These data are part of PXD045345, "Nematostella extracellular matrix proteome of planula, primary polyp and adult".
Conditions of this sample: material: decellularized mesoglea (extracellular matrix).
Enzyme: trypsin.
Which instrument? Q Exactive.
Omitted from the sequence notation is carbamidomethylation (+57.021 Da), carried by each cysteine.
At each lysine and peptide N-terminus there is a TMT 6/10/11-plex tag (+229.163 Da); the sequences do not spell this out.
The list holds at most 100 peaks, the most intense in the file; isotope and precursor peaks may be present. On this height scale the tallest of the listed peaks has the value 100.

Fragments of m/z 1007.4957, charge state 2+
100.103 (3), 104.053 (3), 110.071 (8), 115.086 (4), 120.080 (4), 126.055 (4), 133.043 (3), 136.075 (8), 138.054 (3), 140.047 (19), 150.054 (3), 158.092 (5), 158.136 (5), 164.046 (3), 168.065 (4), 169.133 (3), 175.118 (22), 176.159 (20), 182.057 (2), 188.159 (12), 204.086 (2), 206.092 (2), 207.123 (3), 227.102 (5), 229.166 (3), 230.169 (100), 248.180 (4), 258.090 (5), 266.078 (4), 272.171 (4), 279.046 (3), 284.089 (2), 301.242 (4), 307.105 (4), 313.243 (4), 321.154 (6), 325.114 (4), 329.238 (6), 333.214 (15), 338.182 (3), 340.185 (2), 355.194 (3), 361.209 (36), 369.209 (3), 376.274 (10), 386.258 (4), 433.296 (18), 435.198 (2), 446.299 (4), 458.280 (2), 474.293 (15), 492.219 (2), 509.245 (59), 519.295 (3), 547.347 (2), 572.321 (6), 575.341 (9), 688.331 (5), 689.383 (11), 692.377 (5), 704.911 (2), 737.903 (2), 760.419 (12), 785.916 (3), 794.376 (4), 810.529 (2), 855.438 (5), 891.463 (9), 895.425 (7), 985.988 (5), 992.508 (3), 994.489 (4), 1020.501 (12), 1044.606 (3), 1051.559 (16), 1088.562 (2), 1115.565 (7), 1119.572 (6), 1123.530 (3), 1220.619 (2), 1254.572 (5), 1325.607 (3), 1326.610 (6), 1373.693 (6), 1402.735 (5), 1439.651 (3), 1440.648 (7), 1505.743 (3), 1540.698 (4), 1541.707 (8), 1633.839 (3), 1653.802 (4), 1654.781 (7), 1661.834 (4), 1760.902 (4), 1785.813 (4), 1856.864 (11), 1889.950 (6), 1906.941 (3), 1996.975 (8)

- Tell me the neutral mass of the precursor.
  Neutral mass: 2012.977 Da; formula: (m/z − 1.00728) × 2.

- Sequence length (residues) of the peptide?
  It has 16 residues.

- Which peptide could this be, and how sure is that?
  MLTNAMEVTGIDGNYR (prob. 99%)

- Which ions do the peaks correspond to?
  104.053 is immonium M, 136.075 is immonium Y, 158.092 is y1-NH3, 175.118 is y1, 230.169 is cleaved tag, 321.154 is y2-NH3, 333.214 is a1, 338.182 is y2, 361.209 is b1, 435.198 is y3-NH3, 446.299 is a2, 474.293 is b2, 492.219 is y4-NH3, 509.245 is y4, 547.347 is a3, 575.341 is b3, 689.383 is b4, 760.419 is b5, 794.376 is y7, 891.463 is b6, 895.425 is y8, 992.508 is a7, 994.489 is y9, 1020.501 is b7, 1119.572 is b8, 1123.530 is y10, 1220.619 is b9, 1254.572 is y11, 1325.607 is y12, 1373.693 is b11-NH3, 1439.651 is y13, 1505.743 is b12, 1540.698 is y14